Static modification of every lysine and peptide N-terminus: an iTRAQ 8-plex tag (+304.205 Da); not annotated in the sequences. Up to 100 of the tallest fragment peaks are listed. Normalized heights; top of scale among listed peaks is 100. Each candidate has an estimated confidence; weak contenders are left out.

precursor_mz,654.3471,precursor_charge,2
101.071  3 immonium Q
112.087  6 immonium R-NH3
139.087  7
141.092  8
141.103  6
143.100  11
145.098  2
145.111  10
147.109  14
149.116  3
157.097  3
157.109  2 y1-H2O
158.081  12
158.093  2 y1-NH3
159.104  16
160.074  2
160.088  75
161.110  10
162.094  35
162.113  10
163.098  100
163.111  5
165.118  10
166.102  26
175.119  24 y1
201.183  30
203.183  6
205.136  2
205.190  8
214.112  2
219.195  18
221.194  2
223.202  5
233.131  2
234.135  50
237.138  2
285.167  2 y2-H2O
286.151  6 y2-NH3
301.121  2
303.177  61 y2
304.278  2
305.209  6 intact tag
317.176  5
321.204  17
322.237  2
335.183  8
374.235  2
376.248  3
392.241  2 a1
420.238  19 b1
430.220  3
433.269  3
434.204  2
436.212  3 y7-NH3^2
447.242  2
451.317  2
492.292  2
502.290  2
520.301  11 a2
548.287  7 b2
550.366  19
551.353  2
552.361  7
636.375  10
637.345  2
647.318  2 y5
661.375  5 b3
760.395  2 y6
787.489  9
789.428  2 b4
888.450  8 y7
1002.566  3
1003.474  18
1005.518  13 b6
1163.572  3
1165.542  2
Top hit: DQIQTDQR (confident, 99%)
Modified residues: only the fixed ones
Monoisotopic mass: 1306.6784 Da
Error: +1.0 ppm
Matched intensity: 23%
Cleavages seen: 6 of 7
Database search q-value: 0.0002
Protein match: Neuronal pentraxin-2-like (A0A3Q1FS26)
Residues: 145-152
Neutral mass: 1306.680 Da
Order taken from the database: T5-D6

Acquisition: Sample: Acanthochromis polyacanthus. Conditions of this sample: material: whole brain; time: juvenile, 5 weeks old; extract: protein, tryptic peptides, SCX fractionated; mixed channels: control and elevated CO2 (short-term, long-term, inter-generational) for sensitive and tolerant parental phenotypes. enzyme=trypsin. Acquired on Q Exactive HF.